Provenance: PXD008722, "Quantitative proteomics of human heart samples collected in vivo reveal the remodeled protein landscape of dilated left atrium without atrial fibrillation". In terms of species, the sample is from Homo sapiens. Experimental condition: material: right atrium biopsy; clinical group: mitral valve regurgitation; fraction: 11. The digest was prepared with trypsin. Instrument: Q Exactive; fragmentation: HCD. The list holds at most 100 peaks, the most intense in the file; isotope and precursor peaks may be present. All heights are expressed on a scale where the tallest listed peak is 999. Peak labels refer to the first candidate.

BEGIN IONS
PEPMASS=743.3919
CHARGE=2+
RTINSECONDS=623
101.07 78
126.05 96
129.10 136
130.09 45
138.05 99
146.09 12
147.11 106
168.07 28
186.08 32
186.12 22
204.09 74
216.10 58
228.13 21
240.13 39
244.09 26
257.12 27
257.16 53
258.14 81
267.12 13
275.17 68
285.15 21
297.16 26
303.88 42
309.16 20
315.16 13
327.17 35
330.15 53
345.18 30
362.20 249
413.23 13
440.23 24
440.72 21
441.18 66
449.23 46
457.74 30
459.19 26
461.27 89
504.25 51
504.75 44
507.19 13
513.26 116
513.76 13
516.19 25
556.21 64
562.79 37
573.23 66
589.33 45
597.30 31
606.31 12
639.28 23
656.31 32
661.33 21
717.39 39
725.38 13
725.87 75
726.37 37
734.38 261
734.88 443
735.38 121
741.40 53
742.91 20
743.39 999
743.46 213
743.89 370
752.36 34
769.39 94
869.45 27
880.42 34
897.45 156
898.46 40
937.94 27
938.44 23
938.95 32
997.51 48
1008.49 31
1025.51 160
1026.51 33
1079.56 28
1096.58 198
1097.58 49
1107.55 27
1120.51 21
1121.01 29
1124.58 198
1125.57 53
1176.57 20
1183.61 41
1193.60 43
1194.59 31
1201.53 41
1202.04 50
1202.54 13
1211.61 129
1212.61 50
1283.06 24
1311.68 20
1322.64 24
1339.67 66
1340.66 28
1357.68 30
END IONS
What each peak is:
| m/z | ion |
|---|---|
| 743.39 | prec²⁺ |
| 734.88 | prec-NH3²⁺ |
| 743.89 | prec²⁺ 13C |
| 734.38 | prec-H2O²⁺ |
| 362.20 | y3 |
| 1096.58 | a9 |
| 1124.58 | b9 |
| 1025.51 | b8 |
| 897.45 | b7 |
| 129.10 | y1-H2O |
| 1211.61 | b10 |
| 735.38 | prec-NH3²⁺ 13C |
| 513.26 | b8²⁺ |
| 147.11 | y1 |
| 769.39 | b6 |
| 461.27 | y4 |
| 258.14 | y2-NH3 |
| 101.07 | a1 |
| 275.17 | y2 |
| 1339.67 | b11 |
| 216.10 | int SQ |
| 257.16 | y2-H2O |
| 741.40 | a6 |
| 1125.57 | b9 13C |
| 504.25 | b8-H2O²⁺ |
| 1212.61 | b10 13C |
| 1097.58 | a9 13C |
| 997.51 | a8 |
| 449.23 | b7²⁺ |
| 130.09 | y1-NH3 |
| 589.33 | y5 |
| 504.75 | b8-NH3²⁺ |
| 1193.60 | b10-H2O |
| 1183.61 | a10 |
| 898.46 | b7 13C |
| 717.39 | y6 |
| 562.79 | b9²⁺ |
| 752.36 | b6-NH3 |
| 880.42 | b7-NH3 |
| 1026.51 | b8 13C |
| 656.31 | b5 |
| 1194.59 | b10-NH3 |
| 1008.49 | b8-NH3 |
| 597.30 | b10-H2O²⁺ |
| 345.18 | y3-NH3 |
| 1107.55 | b9-NH3 |
| 257.12 | b2 |
| 869.45 | a7 |
| 297.16 | int QVS-H2O |
| 244.09 | int EN |
| 1322.64 | b11-NH3 |
| 440.23 | b7-H2O²⁺ |
| 639.28 | b5-NH3 |
| 228.13 | int NI |
| 440.72 | b7-NH3²⁺ |
| 661.33 | b11-H2O²⁺ |
| 1311.68 | a11 |
| 315.16 | int QVS |
| 513.76 | b8²⁺ 13C |
| 413.23 | b3 |
| 606.31 | b10²⁺ |
Likeliest peptide: QQRENIQQVSQK
Conf.: very strong, 99%
Modifications: none | Molecular formula: C60H104N22O22 | Monoisotopic mass: 1484.7696 Da | Precursor mass error: -0.2 ppm | Intensity explained: 77% | Cleavages seen: 9 of 11 | Protein's organism: Homo sapiens | Measured neutral mass: 1484.769 Da